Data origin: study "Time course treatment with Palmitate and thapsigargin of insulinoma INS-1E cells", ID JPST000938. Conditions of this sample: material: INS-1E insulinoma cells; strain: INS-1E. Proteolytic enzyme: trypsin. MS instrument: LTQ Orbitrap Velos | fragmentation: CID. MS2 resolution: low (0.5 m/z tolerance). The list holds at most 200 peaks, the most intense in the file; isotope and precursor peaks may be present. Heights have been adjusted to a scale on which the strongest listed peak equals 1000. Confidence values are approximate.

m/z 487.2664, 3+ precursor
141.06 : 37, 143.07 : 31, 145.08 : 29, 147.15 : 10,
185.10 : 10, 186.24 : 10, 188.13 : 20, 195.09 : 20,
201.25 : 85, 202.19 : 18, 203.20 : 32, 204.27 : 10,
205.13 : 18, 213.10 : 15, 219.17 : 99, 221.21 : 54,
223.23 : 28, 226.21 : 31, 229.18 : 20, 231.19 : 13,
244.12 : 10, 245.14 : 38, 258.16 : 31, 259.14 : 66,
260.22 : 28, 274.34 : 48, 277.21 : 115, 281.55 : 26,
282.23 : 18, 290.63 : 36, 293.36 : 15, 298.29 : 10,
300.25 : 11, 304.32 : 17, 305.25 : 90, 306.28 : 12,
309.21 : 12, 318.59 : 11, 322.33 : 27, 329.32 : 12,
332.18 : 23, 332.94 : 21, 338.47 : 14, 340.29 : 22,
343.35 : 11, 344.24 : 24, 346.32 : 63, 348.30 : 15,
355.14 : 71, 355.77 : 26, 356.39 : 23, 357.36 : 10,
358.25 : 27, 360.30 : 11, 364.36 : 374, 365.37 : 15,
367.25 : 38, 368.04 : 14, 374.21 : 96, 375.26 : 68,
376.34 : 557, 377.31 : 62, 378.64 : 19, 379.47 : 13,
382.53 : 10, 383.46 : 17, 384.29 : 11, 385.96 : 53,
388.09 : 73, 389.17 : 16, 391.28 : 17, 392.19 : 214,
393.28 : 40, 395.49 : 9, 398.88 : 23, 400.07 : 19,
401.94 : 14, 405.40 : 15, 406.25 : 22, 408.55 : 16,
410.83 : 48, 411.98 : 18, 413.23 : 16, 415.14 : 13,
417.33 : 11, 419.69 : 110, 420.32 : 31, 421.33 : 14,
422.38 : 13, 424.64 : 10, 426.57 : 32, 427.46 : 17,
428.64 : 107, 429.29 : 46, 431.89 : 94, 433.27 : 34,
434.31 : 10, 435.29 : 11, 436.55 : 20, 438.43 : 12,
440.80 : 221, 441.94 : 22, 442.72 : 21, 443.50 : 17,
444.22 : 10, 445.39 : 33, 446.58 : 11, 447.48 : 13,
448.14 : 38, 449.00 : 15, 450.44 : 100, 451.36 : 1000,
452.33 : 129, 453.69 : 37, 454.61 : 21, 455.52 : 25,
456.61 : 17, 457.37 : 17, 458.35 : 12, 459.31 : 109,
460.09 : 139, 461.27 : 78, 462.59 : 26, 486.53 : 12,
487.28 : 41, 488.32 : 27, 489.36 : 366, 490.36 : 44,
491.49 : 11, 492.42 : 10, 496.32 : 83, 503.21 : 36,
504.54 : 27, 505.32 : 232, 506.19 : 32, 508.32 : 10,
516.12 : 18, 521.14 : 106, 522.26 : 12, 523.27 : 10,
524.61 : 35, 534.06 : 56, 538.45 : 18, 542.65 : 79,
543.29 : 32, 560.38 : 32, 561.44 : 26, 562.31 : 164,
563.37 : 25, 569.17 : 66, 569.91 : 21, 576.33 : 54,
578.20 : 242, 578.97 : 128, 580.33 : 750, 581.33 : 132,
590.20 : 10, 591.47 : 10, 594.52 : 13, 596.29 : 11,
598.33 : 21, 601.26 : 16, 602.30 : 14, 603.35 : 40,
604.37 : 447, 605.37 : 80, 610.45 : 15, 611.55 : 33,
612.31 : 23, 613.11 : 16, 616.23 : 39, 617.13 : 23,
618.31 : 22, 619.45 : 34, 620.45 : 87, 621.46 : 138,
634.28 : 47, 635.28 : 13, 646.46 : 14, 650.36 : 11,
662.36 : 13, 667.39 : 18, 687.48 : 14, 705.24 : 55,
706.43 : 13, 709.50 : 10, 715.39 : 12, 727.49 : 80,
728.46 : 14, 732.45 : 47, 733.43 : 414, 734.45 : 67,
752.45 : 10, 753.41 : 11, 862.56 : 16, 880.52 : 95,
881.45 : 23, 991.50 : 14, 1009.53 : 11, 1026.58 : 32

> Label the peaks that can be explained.
451.36 [y1]; 580.33 [y2]; 376.34 [b1]; 604.37 [b3]; 733.43 [b4]; 364.36 [y3^2+]; 489.36 [b2]; 505.32 [b6^2+]; 440.80 [b5^2+]; 562.31 [y2-H2O]; 581.33 [y2 isotope]; 452.33 [y1 isotope]; 428.64 [y4^2+]; 880.52 [b5]; 431.89 [b5-H2O^2+]; 496.32 [b6-H2O^2+]; 727.49 [y3]; 605.37 [b3 isotope]; 734.45 [b4 isotope]; 377.31 [b1 isotope]; 490.36 [b2 isotope]; 881.45 [b5 isotope]; 728.46 [y3 isotope]

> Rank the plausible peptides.
#1 (+304.21)-ALDEM(+15.99)EK(+304.21) [99%]

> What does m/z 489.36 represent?
m/z 489.36 represents b2, namely the first 2 residues (AL), charge 1+.

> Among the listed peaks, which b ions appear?
b1, b2, b3, b4, b5 and b6.

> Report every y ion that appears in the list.
y1, y2, y3 and y4.